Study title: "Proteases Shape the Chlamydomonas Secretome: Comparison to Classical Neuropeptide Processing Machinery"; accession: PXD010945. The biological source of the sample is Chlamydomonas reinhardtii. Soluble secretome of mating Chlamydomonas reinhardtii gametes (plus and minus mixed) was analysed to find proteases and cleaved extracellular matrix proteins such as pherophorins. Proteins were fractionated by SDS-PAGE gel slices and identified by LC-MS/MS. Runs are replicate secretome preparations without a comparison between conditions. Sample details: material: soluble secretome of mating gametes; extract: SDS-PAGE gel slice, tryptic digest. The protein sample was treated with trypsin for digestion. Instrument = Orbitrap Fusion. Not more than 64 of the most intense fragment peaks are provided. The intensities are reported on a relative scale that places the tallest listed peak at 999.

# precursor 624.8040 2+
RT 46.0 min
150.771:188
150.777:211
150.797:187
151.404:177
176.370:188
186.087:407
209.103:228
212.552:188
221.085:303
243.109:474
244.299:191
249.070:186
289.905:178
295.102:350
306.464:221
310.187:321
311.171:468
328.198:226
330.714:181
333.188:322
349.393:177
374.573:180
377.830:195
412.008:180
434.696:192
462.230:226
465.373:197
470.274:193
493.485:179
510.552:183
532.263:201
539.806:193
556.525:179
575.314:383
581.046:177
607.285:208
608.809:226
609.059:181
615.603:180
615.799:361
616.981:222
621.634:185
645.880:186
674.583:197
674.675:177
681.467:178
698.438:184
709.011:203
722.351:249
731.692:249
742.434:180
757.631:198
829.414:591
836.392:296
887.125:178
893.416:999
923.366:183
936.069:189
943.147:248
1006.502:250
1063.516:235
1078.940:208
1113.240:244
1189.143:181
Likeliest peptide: ANGLGNM[Oxidation]LESAR
Probability correct: 99%
Could also be: none
Modifications: oxidation on M7 | Chemical formula: C49H85N17O19S | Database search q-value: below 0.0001 | Measured neutral mass: 1247.593 Da | Order not fixed by the main ion series: A1-N2, S10-R12
Peak assignments:
150.771:188 <?>
150.777:211 <?>
150.797:187 <?>
151.404:177 <?>
176.370:188 <?>
186.087:407 <b(2)>
209.103:228 <?>
212.552:188 <?>
221.085:303 <?>
243.109:474 <b(3)>
244.299:191 <?>
249.070:186 <?>
289.905:178 <?>
295.102:350 <?>
306.464:221 <?>
310.187:321 <?>
311.171:468 <?>
328.198:226 <?>
330.714:181 <?>
333.188:322 <y(3)>
349.393:177 <?>
374.573:180 <?>
377.830:195 <?>
412.008:180 <?>
434.696:192 <?>
462.230:226 <y(4)>
465.373:197 <?>
470.274:193 <?>
493.485:179 <?>
510.552:183 <?>
532.263:201 <y(10)++>
539.806:193 <?>
556.525:179 <?>
575.314:383 <y(5)>
581.046:177 <?>
607.285:208 <?>
608.809:226 <?>
609.059:181 <?>
615.603:180 <?>
615.799:361 <parent-H2O++>
616.981:222 <?>
621.634:185 <?>
645.880:186 <?>
674.583:197 <?>
674.675:177 <?>
681.467:178 <?>
698.438:184 <?>
709.011:203 <?>
722.351:249 <y(6)>
731.692:249 <?>
742.434:180 <?>
757.631:198 <?>
829.414:591 <y(8)-CH4SO>
836.392:296 <y(7)>
887.125:178 <?>
893.416:999 <y(8)>
923.366:183 <?>
936.069:189 <?>
943.147:248 <?>
1006.502:250 <y(9)>
1063.516:235 <y(10)>
1078.940:208 <?>
1113.240:244 <?>
1189.143:181 <?>